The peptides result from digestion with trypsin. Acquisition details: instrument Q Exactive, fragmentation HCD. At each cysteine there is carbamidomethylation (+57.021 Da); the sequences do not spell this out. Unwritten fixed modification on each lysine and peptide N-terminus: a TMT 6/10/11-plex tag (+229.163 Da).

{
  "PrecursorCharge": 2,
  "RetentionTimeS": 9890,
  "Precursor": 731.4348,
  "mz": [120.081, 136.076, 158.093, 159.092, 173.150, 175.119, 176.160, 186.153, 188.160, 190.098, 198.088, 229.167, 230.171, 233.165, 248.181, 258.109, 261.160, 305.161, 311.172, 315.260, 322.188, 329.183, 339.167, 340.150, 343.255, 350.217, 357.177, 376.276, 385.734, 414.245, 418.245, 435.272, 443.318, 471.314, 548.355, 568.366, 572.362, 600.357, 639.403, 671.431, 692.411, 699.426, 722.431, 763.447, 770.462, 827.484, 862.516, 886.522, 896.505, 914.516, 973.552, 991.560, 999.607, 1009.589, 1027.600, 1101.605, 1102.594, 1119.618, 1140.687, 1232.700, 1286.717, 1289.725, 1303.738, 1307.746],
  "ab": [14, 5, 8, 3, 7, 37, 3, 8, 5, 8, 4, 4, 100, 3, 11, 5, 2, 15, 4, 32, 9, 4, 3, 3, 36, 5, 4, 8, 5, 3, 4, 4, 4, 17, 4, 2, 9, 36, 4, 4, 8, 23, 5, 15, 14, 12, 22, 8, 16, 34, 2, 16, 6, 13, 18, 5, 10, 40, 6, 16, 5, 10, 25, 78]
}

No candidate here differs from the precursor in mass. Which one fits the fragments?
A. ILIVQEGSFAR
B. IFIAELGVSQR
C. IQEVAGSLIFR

The answer is C. Tally of matched b and y ions: 3 for A, 3 for B and 18 for C.

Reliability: 0.99
Assignments: Imm-F 120.081, y1-NH3 158.093, y1 175.119, cleaved tag 230.171, IF-CO internal 233.165, QE internal 258.109, IF internal 261.160, y2-NH3 305.161, a1 315.260, y2 322.188, AGSL internal 329.183, QEV-H2O internal 339.167, b1 343.255, QEV internal 357.177, y3-NH3 418.245, y3 435.272, a2 443.318, b2 471.314, y4 548.355, a3 572.362, b3 600.357, a4 671.431, y6 692.411, b4 699.426, parent-H2O++ 722.431, y7 763.447, b5 770.462, b6 827.484, y8 862.516, a7 886.522, b7-H2O 896.505, b7 914.516, y9-H2O 973.552, y9 991.560, a8 999.607, b8-H2O 1009.589, b8 1027.600, y10-H2O 1101.605, y10-NH3 1102.594, y10 1119.618, b9 1140.687